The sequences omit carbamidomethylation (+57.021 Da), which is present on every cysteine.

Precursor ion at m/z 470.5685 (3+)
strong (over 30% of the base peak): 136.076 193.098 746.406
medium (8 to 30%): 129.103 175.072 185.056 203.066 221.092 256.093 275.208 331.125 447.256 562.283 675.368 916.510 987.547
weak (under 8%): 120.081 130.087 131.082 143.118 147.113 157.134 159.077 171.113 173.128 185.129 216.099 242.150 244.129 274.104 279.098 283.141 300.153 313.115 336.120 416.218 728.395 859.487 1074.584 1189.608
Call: GYDSAGLAIDGDKK, probability 99%
PTMs: none
Formula: C60H96N16O23
Explained intensity: 96%
From protein: glutamine--fructose-6-phosphate transaminase (isomerizing) (SMACR_00314, A0A8S9A5X9)
Protein's organism: Sordaria macrospora
Fragment assignments:
193.098 → a2
136.076 → immonium Y
746.406 → y7
916.510 → y9
562.283 → y5
675.368 → y6
275.208 → y2
447.256 → y4
129.103 → y1-H2O
331.125 → DSAG internal
221.092 → b2
256.093 → DSA-H2O internal
185.056 → DS-H2O internal
987.547 → y10
203.066 → DS internal
175.072 → DS-CO internal
216.099 → SAG internal
859.487 → y8
147.113 → y1
244.129 → DK internal
1189.608 → y12
242.150 → AGL internal
143.118 → GL-CO internal
131.082 → SA-CO internal
159.077 → SA internal
157.134 → LA-CO internal
279.098 → YD internal
336.120 → b3
171.113 → GL internal
1074.584 → y11
274.104 → DSA internal
185.129 → LA internal
130.087 → y1-NH3
728.395 → y7-H2O

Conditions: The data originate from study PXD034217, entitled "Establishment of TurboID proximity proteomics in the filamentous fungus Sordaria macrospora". The sample was sourced from Sordaria macrospora. Sample details: material: mycelium; medium: Sordaria Westergaard's medium with 50 nM biotin and 40 mg/L arginine; time: 4 days growth; treatment: biotin boost 10 µM, 30 min; extract: biotin affinity purification (Strep-Tactin). The digest was prepared with trypsin. Spectra were acquired on Q Exactive HF. The software merged each recognised isotope cluster into one peak at charge 1.